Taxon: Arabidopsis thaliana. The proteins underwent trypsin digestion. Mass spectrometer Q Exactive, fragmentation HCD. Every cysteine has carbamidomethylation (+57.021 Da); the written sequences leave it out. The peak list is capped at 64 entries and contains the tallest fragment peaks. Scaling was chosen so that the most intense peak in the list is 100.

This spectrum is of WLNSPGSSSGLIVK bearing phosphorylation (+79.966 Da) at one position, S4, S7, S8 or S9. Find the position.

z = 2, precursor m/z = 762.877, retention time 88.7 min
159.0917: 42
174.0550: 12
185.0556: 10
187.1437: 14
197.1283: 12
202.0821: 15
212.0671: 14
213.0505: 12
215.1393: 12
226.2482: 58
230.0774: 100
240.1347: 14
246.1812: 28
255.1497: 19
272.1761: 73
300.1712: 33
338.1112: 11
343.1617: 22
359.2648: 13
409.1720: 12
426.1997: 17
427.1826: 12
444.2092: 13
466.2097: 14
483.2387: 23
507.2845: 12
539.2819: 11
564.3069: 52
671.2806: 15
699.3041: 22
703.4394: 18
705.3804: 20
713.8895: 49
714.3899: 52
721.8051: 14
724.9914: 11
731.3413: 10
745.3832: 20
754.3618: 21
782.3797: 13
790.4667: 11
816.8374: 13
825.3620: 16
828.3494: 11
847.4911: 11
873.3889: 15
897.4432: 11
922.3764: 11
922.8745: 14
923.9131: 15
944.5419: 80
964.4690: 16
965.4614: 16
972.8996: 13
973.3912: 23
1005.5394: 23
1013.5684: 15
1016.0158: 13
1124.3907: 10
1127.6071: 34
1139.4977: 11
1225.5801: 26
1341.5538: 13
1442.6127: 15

y(8) at 790.4667, y(9) at 847.4911 and y(10) at 944.5419 can be matched with the modification on S4, but not with it on S7. With the modification on S4 there is a fit to y(7) at 703.4394, y(8) at 790.4667 and y(10) at 944.5419; with it on S8 there is not. When tested against y(7) at 703.4394, y(8) at 790.4667 and y(10) at 944.5419, the placement at S4 holds and the placement at S9 does not. The peptide is WLNS[+79.9663]PGSSSGLIVK, with the modification on S4.

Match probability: 99%
Annotation:
| m/z | ion |
|---|---|
| 246.1812 | y(2) |
| 359.2648 | y(3) |
| 703.4394 | y(7) |
| 790.4667 | y(8) |
| 847.4911 | y(9) |
| 944.5419 | y(10) |
| 1225.5801 | y(12) |
| 300.1712 | b(2) |
| 1013.5684 | y(11)-98 |
| 507.2845 | y(11)-98^2 |
| 1127.6071 | y(12)-98 |
| 564.3069 | y(12)-98^2 |
| 483.2387 | b(4)-98 |
| 272.1761 | a(2) |
| 713.8895 | prec-98^2 |
| 754.3618 | prec-17^2 |
| 159.0917 | W immonium |
| 714.3899 | prec-98^2 M+1 |